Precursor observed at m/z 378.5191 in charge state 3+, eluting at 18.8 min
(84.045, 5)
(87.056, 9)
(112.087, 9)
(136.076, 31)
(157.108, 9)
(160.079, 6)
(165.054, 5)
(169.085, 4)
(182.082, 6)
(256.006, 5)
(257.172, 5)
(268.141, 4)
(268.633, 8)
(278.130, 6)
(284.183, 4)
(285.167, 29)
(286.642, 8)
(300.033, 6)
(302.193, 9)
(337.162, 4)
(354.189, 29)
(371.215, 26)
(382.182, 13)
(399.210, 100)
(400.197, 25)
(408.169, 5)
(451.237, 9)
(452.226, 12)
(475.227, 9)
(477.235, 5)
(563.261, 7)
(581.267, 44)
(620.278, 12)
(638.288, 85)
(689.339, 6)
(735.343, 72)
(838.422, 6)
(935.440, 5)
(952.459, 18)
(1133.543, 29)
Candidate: RQNPGERNY [firm]
Mods: none | Theoretical neutral mass: 1132.5374 Da | Mass error: -1.7 ppm | Protein match: Unconventional myosin-X (MYO10, Q9HD67) | Protein positions: 252-260 | Order taken from the database: R1-Q2
Marked peaks:
y1 182.082
y3 452.226
y4 581.267
y5 638.288
y6 735.343
b2 285.167
b3 399.210
b7 838.422
b8 952.459
y4-18 563.261
y5-18 620.278
b2-17 268.141
b3-17 382.182
b5-17^2 268.633
b8-17 935.440
a2 257.172
a3 371.215
parent 1133.543
imm. E-18 84.045
imm. N 87.056
imm. R-17 112.087
imm. Y 136.076

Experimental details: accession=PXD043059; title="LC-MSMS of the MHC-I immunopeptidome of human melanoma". Organism of origin: Homo sapiens. Conditions of this sample: extract: MHC class I immunoprecipitated peptides. No protease was added before measurement. Data were collected on orbitrap.